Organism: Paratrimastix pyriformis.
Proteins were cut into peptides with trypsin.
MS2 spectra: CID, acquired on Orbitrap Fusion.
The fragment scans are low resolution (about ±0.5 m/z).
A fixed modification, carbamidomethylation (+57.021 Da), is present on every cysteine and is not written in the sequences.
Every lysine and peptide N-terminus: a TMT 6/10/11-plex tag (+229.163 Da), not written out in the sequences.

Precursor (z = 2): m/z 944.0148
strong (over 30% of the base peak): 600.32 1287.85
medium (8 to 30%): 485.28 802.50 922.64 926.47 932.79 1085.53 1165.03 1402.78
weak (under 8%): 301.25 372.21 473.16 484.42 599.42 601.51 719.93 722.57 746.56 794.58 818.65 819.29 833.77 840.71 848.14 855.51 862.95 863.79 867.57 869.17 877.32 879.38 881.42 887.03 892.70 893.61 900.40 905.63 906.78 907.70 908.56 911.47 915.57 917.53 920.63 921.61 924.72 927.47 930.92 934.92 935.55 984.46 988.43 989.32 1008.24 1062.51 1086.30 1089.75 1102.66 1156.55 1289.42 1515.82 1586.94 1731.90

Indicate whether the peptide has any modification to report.
No, none.

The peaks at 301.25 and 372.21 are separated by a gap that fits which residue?
That is a gap of 70.96, so it matches alanine (A) (residue mass 71.04).

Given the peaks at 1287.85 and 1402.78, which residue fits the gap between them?
Gap: 114.93 | Match: aspartate (D) | Residue mass: 115.03

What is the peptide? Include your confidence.
AAIDPTTADLCVAALR
Estimated confidence: confident

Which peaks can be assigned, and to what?
802.50 y7
917.53 y8
988.43 y9
1089.75 y10
1287.85 y12
1402.78 y13
1515.82 y14
1586.94 y15
301.25 b1
372.21 b2
485.28 b3
600.32 b4
1085.53 b9
900.40 y8-NH3
881.42 b7-H2O
601.51 b4 iso1

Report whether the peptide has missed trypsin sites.
No missed sites.

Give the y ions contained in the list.
y7, y8, y9, y10, y12, y13, y14 and y15.

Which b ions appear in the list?
b1, b2, b3, b4 and b9.